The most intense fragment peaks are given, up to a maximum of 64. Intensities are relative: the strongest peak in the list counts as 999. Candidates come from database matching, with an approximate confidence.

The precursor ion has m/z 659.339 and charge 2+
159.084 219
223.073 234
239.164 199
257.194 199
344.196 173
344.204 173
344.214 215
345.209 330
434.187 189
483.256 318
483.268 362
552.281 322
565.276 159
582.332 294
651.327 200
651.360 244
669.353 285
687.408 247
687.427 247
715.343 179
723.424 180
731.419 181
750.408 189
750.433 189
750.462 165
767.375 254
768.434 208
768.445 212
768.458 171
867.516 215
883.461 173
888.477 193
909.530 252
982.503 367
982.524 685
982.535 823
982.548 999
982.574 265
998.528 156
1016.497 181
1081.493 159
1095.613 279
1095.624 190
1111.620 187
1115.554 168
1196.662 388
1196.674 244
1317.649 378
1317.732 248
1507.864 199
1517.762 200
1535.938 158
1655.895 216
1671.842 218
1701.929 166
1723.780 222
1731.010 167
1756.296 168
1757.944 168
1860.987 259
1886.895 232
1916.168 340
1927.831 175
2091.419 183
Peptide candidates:
- VPTANVSVVDLTC | 0.98
Modified residues: none
Formula: C56H96N14O20S
Calculated monoisotopic mass: 1316.6646 Da
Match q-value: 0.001
Protein's organism: Homo sapiens
Measured neutral mass: 1316.663 Da
Fragment assignments: y2 at 223.073 | b5 at 483.256 | b6 at 582.332 | b7-H2O at 651.360 | b7 at 669.353 | b8-H2O at 750.408 | b8 at 768.434 | b9 at 867.516 | b10 at 982.524 | b11 at 1095.613 | b12 at 1196.662

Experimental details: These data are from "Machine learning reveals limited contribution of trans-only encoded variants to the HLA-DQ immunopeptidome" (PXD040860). The biological material was derived from Homo sapiens. The sample: run type: fraction series; strain: IHW09060; material: HLA-homozygous B lymphoblastoid cells; medium: RPMI with 15% fetal bovine serum and sodium pyruvate; extract: HLA-DQ-bound peptides (SPVL3 antibody affinity eluate); fraction: RP-HPLC fraction 23. No enzymatic digestion preceded the measurement of these peptides. Mass spectrometer: TripleTOF 5600.